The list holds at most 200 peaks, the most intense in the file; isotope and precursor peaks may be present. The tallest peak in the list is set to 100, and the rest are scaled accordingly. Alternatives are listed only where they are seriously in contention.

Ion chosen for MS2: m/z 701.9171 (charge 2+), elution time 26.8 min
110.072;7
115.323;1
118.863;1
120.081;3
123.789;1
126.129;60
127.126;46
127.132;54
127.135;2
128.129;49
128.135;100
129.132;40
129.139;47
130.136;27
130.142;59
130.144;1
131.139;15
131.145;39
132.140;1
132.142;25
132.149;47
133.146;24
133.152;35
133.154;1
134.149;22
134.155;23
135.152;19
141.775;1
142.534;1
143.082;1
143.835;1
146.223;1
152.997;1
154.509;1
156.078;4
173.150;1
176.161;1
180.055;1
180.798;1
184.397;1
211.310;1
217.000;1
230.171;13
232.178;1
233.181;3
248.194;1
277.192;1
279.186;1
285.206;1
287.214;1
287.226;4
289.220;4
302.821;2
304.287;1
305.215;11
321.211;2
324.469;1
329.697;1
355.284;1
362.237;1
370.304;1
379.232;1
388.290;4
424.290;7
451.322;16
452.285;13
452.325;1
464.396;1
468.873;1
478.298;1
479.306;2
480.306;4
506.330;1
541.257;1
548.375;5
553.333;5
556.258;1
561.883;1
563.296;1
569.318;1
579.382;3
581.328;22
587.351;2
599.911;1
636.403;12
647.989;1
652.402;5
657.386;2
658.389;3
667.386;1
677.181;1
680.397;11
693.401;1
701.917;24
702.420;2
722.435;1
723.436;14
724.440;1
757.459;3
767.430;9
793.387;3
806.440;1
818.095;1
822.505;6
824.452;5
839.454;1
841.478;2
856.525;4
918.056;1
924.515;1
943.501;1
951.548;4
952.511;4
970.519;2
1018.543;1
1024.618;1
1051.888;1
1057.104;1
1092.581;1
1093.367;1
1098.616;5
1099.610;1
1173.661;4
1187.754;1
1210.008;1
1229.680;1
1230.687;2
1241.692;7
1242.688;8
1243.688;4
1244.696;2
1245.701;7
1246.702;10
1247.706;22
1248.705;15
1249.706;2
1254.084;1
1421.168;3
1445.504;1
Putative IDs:
  (tmtpro)-FEVSGQK(tmtpro) (secure, 99%)
PTMs: a TMTpro tag on the N-terminus and a TMTpro tag on K7 | Theoretical neutral mass: 1401.8113 Da | Matched intensity: 81% | Backbone bonds with an ion: 6 of 6 | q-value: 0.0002 | Organism: Mus musculus | Observed mass: 1401.820 Da | Stretches of unproven order: none
Fragment assignments: {"120.081": "imm. F", "126.129": "tag reporter", "127.126": "tag reporter", "127.132": "tag reporter", "127.135": "tag reporter", "128.129": "tag reporter", "128.135": "tag reporter", "129.132": "tag reporter", "129.139": "tag reporter", "130.136": "tag reporter", "130.142": "tag reporter", "130.144": "tag reporter", "131.139": "tag reporter", "131.145": "tag reporter", "132.140": "tag reporter", "132.142": "tag reporter", "132.149": "tag reporter", "133.146": "tag reporter", "133.152": "tag reporter", "133.154": "tag reporter", "134.149": "tag reporter", "134.155": "tag reporter", "135.152": "tag reporter", "305.215": "whole tag", "424.290": "a1", "451.322": "y1", "452.285": "b1", "452.325": "y1 M+1", "553.333": "a2", "579.382": "y2", "581.328": "b2", "636.403": "y3", "652.402": "a3", "680.397": "b3", "693.401": "parent-NH3++", "701.917": "parent++", "702.420": "parent++ M+1", "723.436": "y4", "724.440": "y4 M+1", "767.430": "b4", "806.440": "b5-H2O", "822.505": "y5", "824.452": "b5", "924.515": "a6", "951.548": "y6", "952.511": "b6"}

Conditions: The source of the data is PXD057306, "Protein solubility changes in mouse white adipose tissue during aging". Sample species: Mus musculus. Experimental condition: run type: fraction series; material: white adipose tissue; fraction: basic pH reverse phase fraction 34. Digestion was done with trypsin. Precursors were fragmented using HCD; instrument: Q Exactive HF.